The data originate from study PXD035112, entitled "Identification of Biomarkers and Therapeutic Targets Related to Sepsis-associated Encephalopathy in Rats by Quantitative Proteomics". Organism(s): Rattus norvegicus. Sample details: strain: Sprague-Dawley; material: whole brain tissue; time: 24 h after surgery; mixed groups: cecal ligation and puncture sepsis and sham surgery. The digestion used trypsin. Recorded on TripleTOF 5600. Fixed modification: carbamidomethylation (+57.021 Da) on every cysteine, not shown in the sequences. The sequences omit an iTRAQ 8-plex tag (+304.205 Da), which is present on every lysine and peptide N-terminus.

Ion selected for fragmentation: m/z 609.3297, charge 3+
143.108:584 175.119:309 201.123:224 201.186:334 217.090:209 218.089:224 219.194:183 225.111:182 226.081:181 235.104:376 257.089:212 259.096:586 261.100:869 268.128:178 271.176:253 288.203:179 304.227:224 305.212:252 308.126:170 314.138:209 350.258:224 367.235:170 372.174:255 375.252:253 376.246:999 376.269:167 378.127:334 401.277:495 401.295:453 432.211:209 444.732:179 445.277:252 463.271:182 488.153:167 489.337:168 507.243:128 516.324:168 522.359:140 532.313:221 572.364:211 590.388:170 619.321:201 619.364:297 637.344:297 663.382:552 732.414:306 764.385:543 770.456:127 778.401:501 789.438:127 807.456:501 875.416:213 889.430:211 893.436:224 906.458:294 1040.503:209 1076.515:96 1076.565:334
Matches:
1. ASSSLGLQDFDLLR | 0.99
Mods: only the fixed ones | Chemical formula: C73[13C]7H132N21[15N]O26 | Mass error: -11.8 ppm | Explained intensity: 41% | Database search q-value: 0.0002 | Measured neutral mass: 1824.967 Da | Residues whose order the peaks leave open: none
Assignments:
143.108 584 ?
175.119 309 y1
201.123 224 ?
201.186 334 ?
217.090 209 ?
218.089 224 ?
219.194 183 ?
225.111 182 ?
226.081 181 ?
235.104 376 ?
257.089 212 ?
259.096 586 ?
261.100 869 ?
268.128 178 ?
271.176 253 y2-NH3
288.203 179 y2
304.227 224 ?
305.212 252 whole tag
308.126 170 ?
314.138 209 ?
350.258 224 ?
367.235 170 ?
372.174 255 ?
375.252 253 ?
376.246 999 b1
376.269 167 ?
378.127 334 internal DFD
401.277 495 ?
401.295 453 y3
432.211 209 ?
444.732 179 y7-H2O++
445.277 252 b2-H2O
463.271 182 ?
488.153 167 ?
489.337 168 ?
507.243 128 ?
516.324 168 y4
522.359 140 ?
532.313 221 b3-H2O
572.364 211 ?
590.388 170 ?
619.321 201 ?
619.364 297 ?
637.344 297 b4
663.382 552 y5
732.414 306 b5-H2O
764.385 543 ?
770.456 127 ?
778.401 501 y6
789.438 127 b6-H2O
807.456 501 b6
875.416 213 ?
889.430 211 y7-NH3
893.436 224 ?
906.458 294 y7
1040.503 209 ?
1076.515 96 ?
1076.565 334 y9